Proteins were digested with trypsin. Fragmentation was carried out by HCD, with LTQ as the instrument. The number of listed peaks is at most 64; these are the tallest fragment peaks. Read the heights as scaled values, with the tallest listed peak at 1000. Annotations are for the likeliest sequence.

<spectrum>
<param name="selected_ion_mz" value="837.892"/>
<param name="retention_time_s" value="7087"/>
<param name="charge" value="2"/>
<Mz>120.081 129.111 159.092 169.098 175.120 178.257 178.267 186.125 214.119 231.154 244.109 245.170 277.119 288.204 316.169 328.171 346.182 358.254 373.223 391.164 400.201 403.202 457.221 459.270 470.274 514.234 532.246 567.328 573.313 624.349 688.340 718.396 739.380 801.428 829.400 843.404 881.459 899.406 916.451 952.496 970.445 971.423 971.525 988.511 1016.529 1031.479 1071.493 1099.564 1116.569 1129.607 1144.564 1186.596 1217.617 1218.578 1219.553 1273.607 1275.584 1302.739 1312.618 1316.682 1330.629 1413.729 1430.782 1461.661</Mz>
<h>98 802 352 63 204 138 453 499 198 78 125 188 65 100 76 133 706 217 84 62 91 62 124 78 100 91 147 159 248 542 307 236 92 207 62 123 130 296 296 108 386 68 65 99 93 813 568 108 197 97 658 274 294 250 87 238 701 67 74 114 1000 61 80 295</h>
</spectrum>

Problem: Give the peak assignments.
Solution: 175.12 -> y1+ +R; 373.22 -> y3+ +PT; 470.27 -> y4+ +P; 567.33 -> y5+ +P; 624.35 -> y6+ +G; 739.38 -> y7+ +D; 899.41 -> y8+ +C[+57.0215]; 970.45 -> y9+ +A; 1071.49 -> y10+ +T; 1275.58 -> y12+ +GF; 1461.66 -> y13+ +W; 214.12 -> b2+ +NV; 400.20 -> b3+ +W; 457.22 -> b4+ +G; 186.13 -> a2+; 120.08 -> imm F; 159.09 -> imm W

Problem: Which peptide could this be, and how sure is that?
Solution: NVWGFTAC[+57.0215]DGPPPTR
Confidence: firm, 99%
Other possibilities: none in contention